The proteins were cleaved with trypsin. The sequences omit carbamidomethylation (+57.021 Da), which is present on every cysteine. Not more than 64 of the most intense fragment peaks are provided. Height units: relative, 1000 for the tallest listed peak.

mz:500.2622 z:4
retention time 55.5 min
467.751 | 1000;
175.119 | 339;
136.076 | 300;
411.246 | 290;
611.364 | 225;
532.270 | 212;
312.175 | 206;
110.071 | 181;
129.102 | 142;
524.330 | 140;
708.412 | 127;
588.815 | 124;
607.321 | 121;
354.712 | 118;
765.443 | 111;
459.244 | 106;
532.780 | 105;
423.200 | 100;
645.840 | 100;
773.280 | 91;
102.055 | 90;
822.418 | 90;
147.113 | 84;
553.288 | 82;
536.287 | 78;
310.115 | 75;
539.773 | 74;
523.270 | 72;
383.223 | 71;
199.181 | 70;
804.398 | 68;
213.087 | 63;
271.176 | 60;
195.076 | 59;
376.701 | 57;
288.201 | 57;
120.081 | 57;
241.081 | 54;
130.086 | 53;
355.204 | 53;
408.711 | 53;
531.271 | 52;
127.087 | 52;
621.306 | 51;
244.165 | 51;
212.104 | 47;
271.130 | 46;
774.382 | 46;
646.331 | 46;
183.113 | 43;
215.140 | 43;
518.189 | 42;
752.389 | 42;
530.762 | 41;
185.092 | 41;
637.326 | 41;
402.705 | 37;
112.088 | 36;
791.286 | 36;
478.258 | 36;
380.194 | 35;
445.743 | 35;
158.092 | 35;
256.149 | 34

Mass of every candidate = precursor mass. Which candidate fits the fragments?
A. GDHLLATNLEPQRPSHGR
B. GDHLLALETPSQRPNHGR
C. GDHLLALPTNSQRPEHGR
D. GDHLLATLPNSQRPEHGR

GDHLLATNLEPQRPSHGR, labeled A. For the b and y ions, the match counts are 14 for A, 6 for B, 6 for C and 7 for D.

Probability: 99%
Assigned peaks:
- 467.75: y8^2+
- 175.12: y1
- 532.27: y9^2+
- 312.18: y8^3+
- 110.07: H immonium
- 588.82: y10^2+
- 607.32: b6
- 459.24: b9-H2O^2+
- 532.78: b10^2+
- 423.20: b4
- 645.84: y11^2+
- 102.06: E immonium
- 822.42: b8
- 553.29: y5
- 536.29: b5
- 310.12: b3
- 523.27: y9-H2O^2+
- 804.40: b8-H2O
- 212.10: b4^2+
- 185.09: PS internal
- 637.33: y11-NH3^2+
- 402.71: b8-H2O^2+
- 112.09: R-NH3 immonium
- 158.09: y1-NH3